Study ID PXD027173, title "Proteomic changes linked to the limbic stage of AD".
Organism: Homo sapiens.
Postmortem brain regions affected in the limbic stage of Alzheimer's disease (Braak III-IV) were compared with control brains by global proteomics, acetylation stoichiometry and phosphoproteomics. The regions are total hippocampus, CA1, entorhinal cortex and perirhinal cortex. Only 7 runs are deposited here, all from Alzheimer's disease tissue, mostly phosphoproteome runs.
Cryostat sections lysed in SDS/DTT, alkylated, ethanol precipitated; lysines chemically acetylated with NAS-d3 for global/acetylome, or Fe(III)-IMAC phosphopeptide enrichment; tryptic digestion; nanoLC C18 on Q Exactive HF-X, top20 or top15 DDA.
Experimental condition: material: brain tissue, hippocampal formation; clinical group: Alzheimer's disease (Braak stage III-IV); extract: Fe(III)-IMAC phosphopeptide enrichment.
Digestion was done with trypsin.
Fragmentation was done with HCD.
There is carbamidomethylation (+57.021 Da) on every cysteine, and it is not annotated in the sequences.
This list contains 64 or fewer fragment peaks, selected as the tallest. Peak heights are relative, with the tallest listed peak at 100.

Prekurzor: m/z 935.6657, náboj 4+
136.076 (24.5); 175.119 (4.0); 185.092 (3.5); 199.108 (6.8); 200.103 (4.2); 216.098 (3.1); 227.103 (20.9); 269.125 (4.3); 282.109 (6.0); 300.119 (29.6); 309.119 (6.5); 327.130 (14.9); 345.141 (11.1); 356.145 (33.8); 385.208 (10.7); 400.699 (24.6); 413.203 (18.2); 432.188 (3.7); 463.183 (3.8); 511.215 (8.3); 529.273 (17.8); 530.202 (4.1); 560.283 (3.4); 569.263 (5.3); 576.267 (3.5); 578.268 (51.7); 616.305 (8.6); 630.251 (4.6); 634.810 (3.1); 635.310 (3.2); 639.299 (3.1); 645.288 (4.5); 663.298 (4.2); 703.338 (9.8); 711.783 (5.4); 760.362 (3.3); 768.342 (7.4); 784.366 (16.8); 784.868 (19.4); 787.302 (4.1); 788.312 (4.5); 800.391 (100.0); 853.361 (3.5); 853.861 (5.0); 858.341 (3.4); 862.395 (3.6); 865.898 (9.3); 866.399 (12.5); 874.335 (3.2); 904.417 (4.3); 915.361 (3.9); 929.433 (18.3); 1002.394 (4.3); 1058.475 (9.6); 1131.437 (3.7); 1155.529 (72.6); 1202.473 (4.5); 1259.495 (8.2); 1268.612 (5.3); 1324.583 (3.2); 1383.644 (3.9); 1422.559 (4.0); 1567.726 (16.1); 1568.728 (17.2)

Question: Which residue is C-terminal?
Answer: Arginine, R.

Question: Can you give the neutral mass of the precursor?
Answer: 3738.634 Da, from (m/z − 1.00728) × 4.

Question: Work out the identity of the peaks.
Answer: Y immonium (136.076); y1 (175.119); internal-PS (185.092); internal-PE-CO (199.108); internal-AQ (200.103); internal-SQ (216.098); internal-PE (227.103); internal-PSD-H2O (282.109); internal-PSD (300.119); b3-H2O (327.130); b3 (345.141); internal-PEE (356.145); y7²⁺ (400.699); internal-PSDL (413.203); internal-YPSD (463.183); b5-H3PO4 (511.215); y4 (529.273); internal-PS[Phospho]PPA (530.202); y10-H2O²⁺ (569.263); y10²⁺ (578.268); y5 (616.305); y11²⁺ (634.810); y11²⁺ 13C (635.310); internal-PSDLPE (639.299); y6 (703.338); y14²⁺ (784.366); y14²⁺ 13C (784.868); y7 (800.391); y15²⁺ (865.898); y15²⁺ 13C (866.399); b8 (874.335); b9-H3PO4 (904.417); y8 (929.433); b9 (1002.394); y9 (1058.475); b10 (1131.437); y10 (1155.529); b11 (1202.473); b12 (1259.495); y11 (1268.612); b13-H3PO4 (1324.583); y12 (1383.644); b13 (1422.559); y14 (1567.726); y14 13C (1568.728)

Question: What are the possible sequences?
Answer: ESQPS[Phospho]PPAQEAGYSTLAQSYPSDLPEEPSSPQER (very strong, 98%)

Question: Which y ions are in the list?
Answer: y1, y4, y5, y6, y7, y8, y9, y10, y11, y12, y14 and y15.

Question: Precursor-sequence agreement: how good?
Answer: m/z calculated: 935.6625. Resulting error: +3.4 ppm.

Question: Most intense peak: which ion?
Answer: m/z 800.391 is identified as y7, representing the last 7 residues (PSSPQER), charge 1+.